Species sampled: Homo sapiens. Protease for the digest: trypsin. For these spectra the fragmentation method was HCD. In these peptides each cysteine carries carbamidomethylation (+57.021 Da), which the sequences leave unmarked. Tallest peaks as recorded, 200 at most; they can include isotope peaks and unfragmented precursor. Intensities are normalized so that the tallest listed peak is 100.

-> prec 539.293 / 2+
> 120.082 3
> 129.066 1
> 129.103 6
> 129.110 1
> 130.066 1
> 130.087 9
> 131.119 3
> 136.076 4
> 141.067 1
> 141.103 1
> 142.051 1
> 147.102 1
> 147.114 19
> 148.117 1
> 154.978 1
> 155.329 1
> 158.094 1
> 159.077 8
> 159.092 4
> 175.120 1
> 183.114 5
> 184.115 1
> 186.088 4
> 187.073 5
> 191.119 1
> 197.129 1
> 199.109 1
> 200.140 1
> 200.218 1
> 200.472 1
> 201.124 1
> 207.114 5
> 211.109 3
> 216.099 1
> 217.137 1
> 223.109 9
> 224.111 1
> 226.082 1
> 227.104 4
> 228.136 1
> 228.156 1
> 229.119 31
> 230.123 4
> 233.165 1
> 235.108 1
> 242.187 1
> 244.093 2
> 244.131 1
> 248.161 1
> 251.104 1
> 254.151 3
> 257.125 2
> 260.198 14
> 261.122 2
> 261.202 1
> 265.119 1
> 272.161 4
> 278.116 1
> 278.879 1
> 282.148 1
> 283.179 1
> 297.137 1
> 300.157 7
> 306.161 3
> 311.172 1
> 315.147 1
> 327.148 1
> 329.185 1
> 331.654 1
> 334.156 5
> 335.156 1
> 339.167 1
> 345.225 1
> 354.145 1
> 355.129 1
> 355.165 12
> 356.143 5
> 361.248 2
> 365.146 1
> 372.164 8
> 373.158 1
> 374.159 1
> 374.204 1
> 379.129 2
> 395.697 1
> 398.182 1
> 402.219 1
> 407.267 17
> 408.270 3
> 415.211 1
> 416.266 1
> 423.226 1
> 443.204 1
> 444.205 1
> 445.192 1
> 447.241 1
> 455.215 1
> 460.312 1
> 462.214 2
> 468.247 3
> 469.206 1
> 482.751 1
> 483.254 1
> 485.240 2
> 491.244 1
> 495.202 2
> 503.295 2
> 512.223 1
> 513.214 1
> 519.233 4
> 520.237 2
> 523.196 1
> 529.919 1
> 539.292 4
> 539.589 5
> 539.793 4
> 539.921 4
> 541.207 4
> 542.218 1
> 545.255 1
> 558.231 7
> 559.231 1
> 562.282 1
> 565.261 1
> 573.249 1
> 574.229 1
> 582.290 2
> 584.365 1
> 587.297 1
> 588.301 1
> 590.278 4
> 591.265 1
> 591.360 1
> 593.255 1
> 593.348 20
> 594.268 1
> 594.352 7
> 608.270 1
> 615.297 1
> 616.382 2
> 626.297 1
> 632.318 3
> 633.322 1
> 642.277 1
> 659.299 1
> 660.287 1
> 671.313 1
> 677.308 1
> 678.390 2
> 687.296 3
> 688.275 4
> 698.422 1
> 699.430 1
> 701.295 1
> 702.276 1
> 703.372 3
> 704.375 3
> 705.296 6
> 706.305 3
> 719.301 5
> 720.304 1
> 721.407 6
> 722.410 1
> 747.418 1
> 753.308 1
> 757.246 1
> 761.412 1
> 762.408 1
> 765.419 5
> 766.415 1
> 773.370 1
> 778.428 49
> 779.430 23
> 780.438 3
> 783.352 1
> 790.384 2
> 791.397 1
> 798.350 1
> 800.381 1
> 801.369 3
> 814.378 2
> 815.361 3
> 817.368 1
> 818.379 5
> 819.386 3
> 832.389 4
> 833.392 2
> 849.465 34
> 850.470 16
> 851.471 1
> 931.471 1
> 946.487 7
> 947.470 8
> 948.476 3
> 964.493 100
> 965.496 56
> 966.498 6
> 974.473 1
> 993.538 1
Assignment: LN[Deamidated]AGQWFLK
Confidence: 99%
Formula: C52H76N12O13; Monoisotopic mass: 1076.5655 Da; Intensity explained: 68%; Bond coverage: 8 of 8; Protein match: Glycerophosphodiester phosphodiesterase domain-containing protein 5 (GDPD5, Q8WTR4); Observed mass: 1076.571 Da; Residues the ladder does not order: none
Peak assignments: imm(F) at 120.08, int. AG at 129.07, y1-H2O at 129.10, y1-NH3 at 130.09, y1 at 147.11, y1 isotope at 148.12, int. GQ-CO at 158.09, int. N[Deamidated]A-CO at 159.08, imm(W) at 159.09, int. GQ at 186.09, int. N[Deamidated]A at 187.07, a2 at 201.12, b2-H2O at 211.11, b2 at 229.12, b2 isotope at 230.12, y2-H2O at 242.19, int. N[Deamidated]AG at 244.09, int. AGQ at 257.13, y2 at 260.20, y2 isotope at 261.20, a3 at 272.16, b3-H2O at 282.15, b3 at 300.16, int. WF-CO at 306.16, int. QW at 315.15, int. WF at 334.16, int. WF isotope at 335.16, b4-H2O at 339.17, y3 at 407.27, y3 isotope at 408.27, int. AGQW at 443.20, int. AGQW isotope at 444.21, int. WFL at 447.24, int. QWF at 462.21, y8^2+ at 482.75, y8^2+ isotope at 483.25, b5 at 485.24, p^2+ at 539.29, p^2+ isotope at 539.79, y4 at 593.35, y4 isotope at 594.35, b6 at 671.31, y5-NH3 at 704.38, y5 at 721.41, y5 isotope at 722.41, y6 at 778.43, y6 isotope at 779.43, y6 2nd isotope at 780.44, b7-H2O at 800.38, b7 at 818.38, b7 isotope at 819.39, y7 at 849.47, y7 isotope at 850.47, y7 2nd isotope at 851.47, b8 at 931.47, y8-NH3 at 947.47, y8-NH3 isotope at 948.48, y8 at 964.49, y8 isotope at 965.50, y8 2nd isotope at 966.50